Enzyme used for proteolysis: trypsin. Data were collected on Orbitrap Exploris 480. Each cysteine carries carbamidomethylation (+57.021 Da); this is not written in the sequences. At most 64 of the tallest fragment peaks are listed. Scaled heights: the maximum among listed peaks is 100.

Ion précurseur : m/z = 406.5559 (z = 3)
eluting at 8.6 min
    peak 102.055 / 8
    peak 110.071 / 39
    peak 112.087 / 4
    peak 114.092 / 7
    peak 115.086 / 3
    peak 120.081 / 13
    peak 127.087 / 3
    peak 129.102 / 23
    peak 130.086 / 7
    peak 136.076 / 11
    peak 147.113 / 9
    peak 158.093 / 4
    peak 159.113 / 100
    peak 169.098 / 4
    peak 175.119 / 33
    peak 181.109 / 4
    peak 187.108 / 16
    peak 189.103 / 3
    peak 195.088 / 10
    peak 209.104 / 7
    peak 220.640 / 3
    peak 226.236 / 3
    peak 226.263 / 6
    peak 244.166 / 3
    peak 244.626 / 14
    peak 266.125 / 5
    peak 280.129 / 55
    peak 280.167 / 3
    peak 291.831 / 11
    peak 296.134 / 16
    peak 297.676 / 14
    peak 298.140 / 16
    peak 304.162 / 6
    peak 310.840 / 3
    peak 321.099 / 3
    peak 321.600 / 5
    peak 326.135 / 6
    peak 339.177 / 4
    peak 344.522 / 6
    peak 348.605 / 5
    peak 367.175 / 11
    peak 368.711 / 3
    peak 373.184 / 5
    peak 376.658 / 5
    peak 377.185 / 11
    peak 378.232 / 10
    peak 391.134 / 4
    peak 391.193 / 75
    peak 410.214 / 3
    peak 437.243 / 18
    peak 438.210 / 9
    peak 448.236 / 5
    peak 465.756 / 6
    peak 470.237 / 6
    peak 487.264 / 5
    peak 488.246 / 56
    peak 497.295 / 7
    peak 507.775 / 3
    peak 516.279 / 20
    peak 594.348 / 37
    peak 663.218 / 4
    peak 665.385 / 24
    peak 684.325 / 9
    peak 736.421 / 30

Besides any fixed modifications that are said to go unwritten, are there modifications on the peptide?
No, there is none to report.

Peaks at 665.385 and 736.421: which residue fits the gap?
The gap amounts to 71.036; the matching residue is alanine (A) at residue mass 71.037.

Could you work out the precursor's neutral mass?
1216.646 Da, found by subtracting 1.00728 from the m/z and multiplying the difference by 3.

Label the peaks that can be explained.
175.119 = y1 | 220.640 = y3^2 | 497.295 = y4 | 594.348 = y5 | 297.676 = y5^2 | 665.385 = y6 | 736.421 = y7 | 368.711 = y7^2 | 437.243 = y8^2 | 465.756 = y9^2 | 310.840 = y9^3 | 516.279 = y10^2 | 344.522 = y10^3 | 187.108 = b2 | 158.093 = y1-17 | 169.098 = b2-18 | 159.113 = a2 | 181.109 = int. HA-28 | 195.088 = int. GH | 209.104 = int. HA | 266.125 = int. GHA | 296.134 = int. TGH | 367.175 = int. TGHA | 110.071 = imm. H | 112.087 = imm. R-17

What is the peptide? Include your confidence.
SVTGHAAPGHKR (prob. 99%)